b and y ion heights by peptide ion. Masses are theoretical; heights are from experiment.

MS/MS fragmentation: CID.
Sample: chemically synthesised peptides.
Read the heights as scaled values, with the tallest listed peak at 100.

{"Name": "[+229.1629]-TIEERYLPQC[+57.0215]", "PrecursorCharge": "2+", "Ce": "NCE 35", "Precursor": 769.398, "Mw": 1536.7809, "peakList": [[307.11, 2, "y2"], [331.22, 18, "b1"], [404.16, 74, "y3"], [429.75, 23, "b5 2+"], [444.30, 14, "b2"], [483.23, 1, "y7 2+"], [511.28, 31, "b6 2+"], [517.24, 10, "y4"], [567.82, 48, "b7 2+"], [573.34, 61, "b3"], [604.29, 6, "y9 2+"], [616.35, 20, "b8 2+"], [680.31, 87, "y5"], [680.38, 57, "b9 2+"], [702.39, 27, "b4"], [836.41, 34, "y6"], [858.49, 13, "b5"], [965.45, 60, "y7"], [1021.55, 16, "b6"], [1094.49, 17, "y8"], [1134.64, 100, "b7"], [1207.58, 23, "y9"], [1359.75, 5, "b9"]]}

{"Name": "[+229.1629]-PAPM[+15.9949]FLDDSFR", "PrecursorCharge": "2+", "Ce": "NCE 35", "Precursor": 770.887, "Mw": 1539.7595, "peakList": [[322.19, 3, "y2"], [327.22, 2, "b1"], [376.68, 3, "y6 2+"], [398.26, 50, "b2"], [409.22, 100, "y3"], [495.31, 1, "b3"], [523.73, 1, "y8 2+"], [524.25, 97, "y4"], [572.26, 1, "y9 2+"], [639.27, 5, "y5"], [642.35, 6, "b4"], [752.36, 5, "y6"], [789.42, 5, "b5"], [899.43, 10, "y7"], [902.50, 9, "b6"], [1017.53, 53, "b7"], [1132.55, 52, "b8"], [1143.51, 30, "y9"], [1214.55, 4, "y10"], [1219.59, 5, "b9"], [1366.66, 7, "b10"]]}

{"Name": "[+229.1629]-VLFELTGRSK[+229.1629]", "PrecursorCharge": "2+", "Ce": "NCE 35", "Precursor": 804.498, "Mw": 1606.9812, "peakList": [[329.24, 59, "b1"], [376.28, 33, "y1"], [389.24, 1, "y5 2+"], [442.32, 68, "b2"], [445.78, 12, "y6 2+"], [463.31, 27, "y2"], [510.31, 3, "y7 2+"], [573.35, 18, "b8 2+"], [583.84, 5, "y8 2+"], [589.39, 40, "b3"], [616.86, 7, "b9 2+"], [619.41, 9, "y3"], [640.38, 22, "y9 2+"], [676.43, 29, "y4"], [718.43, 94, "b4"], [777.48, 53, "y5"], [831.52, 29, "b5"], [890.56, 79, "y6"], [932.57, 19, "b6"], [989.59, 5, "b7"], [1019.60, 55, "y7"], [1145.69, 15, "b8"], [1166.67, 70, "y8"], [1232.72, 16, "b9"], [1279.76, 100, "y9"]]}

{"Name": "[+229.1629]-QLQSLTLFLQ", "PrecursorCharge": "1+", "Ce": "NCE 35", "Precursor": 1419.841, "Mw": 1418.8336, "peakList": [[471.31, 3, "b2"], [599.37, 10, "b3"], [686.40, 11, "b4"], [799.49, 21, "b5"], [900.54, 32, "b6"], [1013.62, 44, "b7"], [1160.69, 100, "b8"], [1273.77, 94, "b9"]]}

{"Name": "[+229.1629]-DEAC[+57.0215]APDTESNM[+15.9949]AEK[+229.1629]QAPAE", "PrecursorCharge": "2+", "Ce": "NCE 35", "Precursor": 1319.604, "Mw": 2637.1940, "peakList": [[474.24, 11, "b2"], [545.28, 11, "b3"], [705.31, 31, "b4"], [775.37, 2, "y12 2+"], [776.34, 51, "b5"], [872.50, 22, "y6"], [873.40, 7, "b6"], [988.42, 76, "b7"], [1001.55, 7, "y7"], [1062.48, 16, "b15 2+"], [1072.58, 11, "y8"], [1089.47, 7, "b8"], [1126.51, 53, "b16 2+"], [1162.03, 100, "b17 2+"], [1210.56, 4, "b18 2+"], [1218.51, 20, "b9"], [1219.62, 11, "y9"], [1246.08, 18, "b19 2+"], [1419.59, 9, "b11"], [1420.69, 13, "y11"], [1549.74, 4, "y12"], [1566.62, 2, "b12"], [1637.66, 2, "b13"], [1650.78, 27, "y13"], [1766.70, 9, "b14"], [1862.86, 20, "y15"], [1933.90, 4, "y16"]]}